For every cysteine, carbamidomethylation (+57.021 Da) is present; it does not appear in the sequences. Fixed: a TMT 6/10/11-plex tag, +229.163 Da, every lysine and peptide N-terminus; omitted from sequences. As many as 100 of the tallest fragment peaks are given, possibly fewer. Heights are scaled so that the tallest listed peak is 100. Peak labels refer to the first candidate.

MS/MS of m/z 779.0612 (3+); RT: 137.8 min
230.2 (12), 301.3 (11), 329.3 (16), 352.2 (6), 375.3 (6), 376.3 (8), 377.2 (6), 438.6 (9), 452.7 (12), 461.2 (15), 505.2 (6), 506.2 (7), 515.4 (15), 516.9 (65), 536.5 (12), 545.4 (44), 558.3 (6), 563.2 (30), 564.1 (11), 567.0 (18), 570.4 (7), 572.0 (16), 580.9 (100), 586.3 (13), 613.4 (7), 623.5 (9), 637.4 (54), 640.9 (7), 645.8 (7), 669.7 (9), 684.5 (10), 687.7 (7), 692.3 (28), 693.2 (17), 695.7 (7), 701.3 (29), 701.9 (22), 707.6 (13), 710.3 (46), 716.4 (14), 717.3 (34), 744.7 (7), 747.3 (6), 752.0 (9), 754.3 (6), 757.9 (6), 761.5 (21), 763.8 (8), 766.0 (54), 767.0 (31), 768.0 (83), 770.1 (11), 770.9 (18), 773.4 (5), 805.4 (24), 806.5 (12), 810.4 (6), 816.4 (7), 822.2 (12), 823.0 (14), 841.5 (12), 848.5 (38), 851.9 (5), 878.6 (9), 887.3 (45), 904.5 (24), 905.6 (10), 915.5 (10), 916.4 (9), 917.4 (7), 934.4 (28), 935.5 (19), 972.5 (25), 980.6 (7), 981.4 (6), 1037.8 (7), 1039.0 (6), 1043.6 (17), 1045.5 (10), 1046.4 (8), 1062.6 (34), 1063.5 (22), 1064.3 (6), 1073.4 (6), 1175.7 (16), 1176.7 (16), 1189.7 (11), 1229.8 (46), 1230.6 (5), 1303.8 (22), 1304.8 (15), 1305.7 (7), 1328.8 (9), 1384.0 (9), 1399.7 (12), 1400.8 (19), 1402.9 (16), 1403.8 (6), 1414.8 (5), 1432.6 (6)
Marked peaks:
mz,ion
375.3,y3
506.2,y4
563.2,y5
692.3,y6
805.4,y7
934.4,y8
1062.6,y9
1175.7,y10
1303.8,y12
716.4,y13(2+)
904.5,b6
452.7,b6(2+)
516.9,b7(2+)
545.4,b8(2+)
580.9,b9(2+)
637.4,b10(2+)
701.3,b11(2+)
766.0,b12(2+)
887.3,b14(2+)
915.5,b15(2+)
1037.8,b17(2+)
1414.8,y13-NH3
564.1,y5 M+1
806.5,y7 M+1
905.6,b6 M+1
935.5,y8 M+1
1063.5,y9 M+1
1304.8,y12 M+1
Ranking:
  FFAGDHQGALQEIEGMLSR	secure
Modifications: only the fixed ones
Error: -0.5 ppm
Share of listed intensity explained: 44%
Bond coverage: 12 of 18
Protein: Coatomer subunit epsilon (CopE) (PAPYR_8051, A0ABQ8UBJ7)
Species: Paratrimastix pyriformis
Measured neutral mass: 2334.162 Da
Order taken from the database: F1-H6, S18-R19

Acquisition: Sampled organism(s): Paratrimastix pyriformis. Experimental condition: material: cells; tmt channels: differential centrifugation subcellular fractions (LOPIT). Digestion: trypsin. Fragmentation was carried out by CID, with Orbitrap Fusion as the instrument. Fragment tolerance: 0.5 m/z.